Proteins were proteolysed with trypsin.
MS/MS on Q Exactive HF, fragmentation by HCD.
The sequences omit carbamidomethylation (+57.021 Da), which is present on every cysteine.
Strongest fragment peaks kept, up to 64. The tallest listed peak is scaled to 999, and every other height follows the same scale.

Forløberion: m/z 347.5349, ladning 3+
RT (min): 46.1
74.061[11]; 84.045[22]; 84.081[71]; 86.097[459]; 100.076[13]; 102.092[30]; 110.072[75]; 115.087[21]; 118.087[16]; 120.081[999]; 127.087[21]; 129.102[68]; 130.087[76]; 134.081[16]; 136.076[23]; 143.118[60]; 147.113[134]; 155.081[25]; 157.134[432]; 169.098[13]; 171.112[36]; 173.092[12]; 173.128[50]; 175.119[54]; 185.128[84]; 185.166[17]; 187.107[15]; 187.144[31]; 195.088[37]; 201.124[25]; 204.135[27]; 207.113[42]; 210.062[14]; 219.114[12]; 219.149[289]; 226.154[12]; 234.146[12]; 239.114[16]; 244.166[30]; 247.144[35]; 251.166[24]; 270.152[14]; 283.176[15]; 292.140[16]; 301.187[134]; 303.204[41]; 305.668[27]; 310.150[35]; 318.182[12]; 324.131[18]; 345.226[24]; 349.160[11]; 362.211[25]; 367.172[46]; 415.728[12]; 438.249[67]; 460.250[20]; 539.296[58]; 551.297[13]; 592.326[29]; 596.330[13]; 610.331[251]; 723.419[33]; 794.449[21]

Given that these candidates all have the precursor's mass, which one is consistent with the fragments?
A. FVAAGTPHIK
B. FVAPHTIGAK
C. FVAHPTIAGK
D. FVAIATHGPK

Choose D, FVAIATHGPK.

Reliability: 0.99
Marked peaks: [(74.061, "y1^2"), (84.081, "immonium K-NH3"), (86.097, "immonium L/I"), (110.072, "immonium H"), (120.081, "immonium F"), (127.087, "internal GP-CO"), (129.102, "y1-H2O"), (130.087, "y1-NH3"), (143.118, "internal VA-CO"), (147.113, "y1"), (155.081, "internal GP"), (157.134, "internal AI-CO"), (171.112, "internal VA"), (173.092, "internal AT"), (185.128, "internal AI"), (195.088, "internal HG"), (219.149, "a2"), (226.154, "y2-H2O"), (239.114, "internal TH"), (244.166, "y2"), (247.144, "b2"), (270.152, "y5^2"), (283.176, "y3-H2O"), (292.140, "internal HGP"), (301.187, "y3"), (305.668, "y6^2"), (310.150, "internal ATH"), (318.182, "b3"), (362.211, "y7^2"), (367.172, "internal ATHG"), (438.249, "y4"), (539.296, "y5"), (592.326, "y6-H2O"), (610.331, "y6"), (723.419, "y7"), (794.449, "y8")]